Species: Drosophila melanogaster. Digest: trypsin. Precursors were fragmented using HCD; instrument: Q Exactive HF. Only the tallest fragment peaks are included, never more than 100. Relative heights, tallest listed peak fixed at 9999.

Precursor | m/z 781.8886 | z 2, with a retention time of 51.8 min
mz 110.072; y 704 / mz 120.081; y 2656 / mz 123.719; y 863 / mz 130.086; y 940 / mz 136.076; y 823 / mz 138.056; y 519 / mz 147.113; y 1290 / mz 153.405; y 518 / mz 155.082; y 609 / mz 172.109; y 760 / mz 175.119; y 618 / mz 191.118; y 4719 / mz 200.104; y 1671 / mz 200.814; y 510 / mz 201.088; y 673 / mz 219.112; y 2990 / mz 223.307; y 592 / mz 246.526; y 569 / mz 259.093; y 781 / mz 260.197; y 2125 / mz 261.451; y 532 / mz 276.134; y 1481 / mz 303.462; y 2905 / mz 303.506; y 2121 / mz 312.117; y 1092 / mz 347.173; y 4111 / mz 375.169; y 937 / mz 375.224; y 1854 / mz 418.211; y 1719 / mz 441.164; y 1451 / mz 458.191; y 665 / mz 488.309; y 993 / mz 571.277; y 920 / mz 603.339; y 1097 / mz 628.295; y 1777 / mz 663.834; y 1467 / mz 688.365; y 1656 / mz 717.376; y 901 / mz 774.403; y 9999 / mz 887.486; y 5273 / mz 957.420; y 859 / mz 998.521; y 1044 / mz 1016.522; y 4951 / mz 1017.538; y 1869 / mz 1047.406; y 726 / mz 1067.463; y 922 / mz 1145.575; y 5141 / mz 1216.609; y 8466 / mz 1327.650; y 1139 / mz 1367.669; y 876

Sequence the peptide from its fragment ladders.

The precursor has m/z 781.8886 and charge 2+, which gives a neutral mass of 1561.763 Da.

The y ions, taken from the C-terminus, build up from water plus a proton (19.018):
y1 147.113: +128.095 = K
y2 260.197: +113.084 = L/I
y3 375.224: +115.027 = D
y4 488.309: +113.085 = L/I
y5 603.339: +115.030 = D
y6 717.376: +114.037 = N
y7 774.403: +57.027 = G
y8 887.486: +113.083 = L/I
y9 1016.522: +129.036 = E
y10 1145.575: +129.053 = E
y11 1216.609: +71.034 = A
From the final y ion to the full peptide (MH+): 346.16 = unidentified residues

b series, read from the N-terminus, starting from a proton (1.007):
b2 219.112: +218.105 = possibly A + F (order not shown)
b3 347.173: +128.061 = Q
b4 418.211: +71.038 = A

Sequence with mass gaps: <gap 218.105>QAEELGNDLDLK. Read L as L or I.

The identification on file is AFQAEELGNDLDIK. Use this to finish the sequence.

218.105 Da is AF, whose residues add up to 218.106.
Total: 1561.762 Da calculated, 1561.763 Da from the precursor.

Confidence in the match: firm
Annotated peaks: 120.081 imm F, 130.086 y1-NH3, 147.113 y1, 172.109 int. QA-CO, 191.118 a2, 200.104 int. QA, 201.088 int. AE, 219.112 b2, 259.093 int. EE, 260.197 y2, 276.134 int. FQ, 347.173 b3, 375.224 y3, 418.211 b4, 458.191 int. QAEE, 488.309 y4, 603.339 y5, 663.834 y12-H2O^2, 717.376 y6, 774.403 y7, 887.486 y8, 998.521 y9-H2O, 1016.522 y9, 1145.575 y10, 1216.609 y11, 1327.650 y12-NH3